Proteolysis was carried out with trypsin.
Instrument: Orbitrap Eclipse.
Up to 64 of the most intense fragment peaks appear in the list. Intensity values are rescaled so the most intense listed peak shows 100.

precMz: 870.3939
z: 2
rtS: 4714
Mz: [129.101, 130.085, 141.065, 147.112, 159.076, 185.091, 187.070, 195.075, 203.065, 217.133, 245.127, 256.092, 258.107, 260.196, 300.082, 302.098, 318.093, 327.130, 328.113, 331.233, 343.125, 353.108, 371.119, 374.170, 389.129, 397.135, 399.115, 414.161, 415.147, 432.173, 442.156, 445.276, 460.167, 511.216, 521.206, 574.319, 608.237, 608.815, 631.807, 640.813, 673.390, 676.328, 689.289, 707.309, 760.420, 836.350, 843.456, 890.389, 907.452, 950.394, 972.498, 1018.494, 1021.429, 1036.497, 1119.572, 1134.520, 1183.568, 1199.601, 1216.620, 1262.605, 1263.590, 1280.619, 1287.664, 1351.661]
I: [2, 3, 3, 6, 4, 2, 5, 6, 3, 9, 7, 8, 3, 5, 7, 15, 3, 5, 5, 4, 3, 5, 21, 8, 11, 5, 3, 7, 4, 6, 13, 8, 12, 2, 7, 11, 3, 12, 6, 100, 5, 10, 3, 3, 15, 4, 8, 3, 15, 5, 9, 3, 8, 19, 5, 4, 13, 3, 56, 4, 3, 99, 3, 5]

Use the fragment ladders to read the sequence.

For precursor m/z 870.3939 and charge 2+: neutral mass 1738.773 Da.

Here is the y series, read from the C-terminus and starting from water plus a proton (19.018):
y1 147.112: +128.094 = K
y2 260.196: +113.084 = L/I
y3 331.233: +71.037 = A
y4 445.276: +114.043 = N
y5 574.319: +129.043 = E
y6 673.390: +99.071 = V
y7 760.420: +87.030 = S
y8 907.452: +147.032 = M(+15.99)
y9 1036.497: +129.045 = E
y10 1183.568: +147.071 = F
y11 1280.619: +97.051 = P
y12 1351.661: +71.042 = A
Gap from the last y ion to MH+: 388.12 = an open gap

b series (read from the N-terminus; start 1.007, a proton):
b? 187.070: +186.063 = possibly W, or A + D, or E + G (order not shown)
b? 302.098: +115.028 = D
b? 389.129: +87.031 = S
b? 460.167: +71.038 = A

So far the sequence reads [186.063]DSAPFEM[Oxidation]SVENALK, with masses in place of the unread parts. Read L as L or I.

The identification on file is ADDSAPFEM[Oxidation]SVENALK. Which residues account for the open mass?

Gap 186.063 -> AD (186.064)
Total: 1738.772 Da calculated, 1738.773 Da from the precursor.

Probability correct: 0.99
Fragment annotation: y1 +K = 147.11; y2 +L = 260.20; y3 +A = 331.23; y4 +N = 445.28; y5 +E = 574.32; y6 +V = 673.39; y7 +S = 760.42; y8 +M[Oxidation] = 907.45; y9 +E = 1036.50; y10 +F = 1183.57; y11 +P = 1280.62; y11^2 = 640.81; y12 +A = 1351.66; y12^2 = 676.33; b2 +AD = 187.07; b3 +D = 302.10; b4 +S = 389.13; b5 +A = 460.17; y1-18 = 129.10; y1-17 = 130.09; y8-64 = 843.46; y9-64 = 972.50; y9-18 = 1018.49; y10-64 = 1119.57; y11-64 = 1216.62; y11-18 = 1262.61; y11-17 = 1263.59; y11-64^2 = 608.82; y11-18^2 = 631.81; y12-64 = 1287.66; b4-18 = 371.12; b5-18 = 442.16; a2 = 159.08; a5 = 432.17; int(DS) = 203.07; int(PF-28) = 217.13; int(PF) = 245.13; int(DDS-18) = 300.08; int(DDS) = 318.09; int(PFE) = 374.17; int(PFEM[Oxidation]) = 521.21; int(PFEM[Oxidation]S) = 608.24; int(PFEM[Oxidation]SV) = 707.31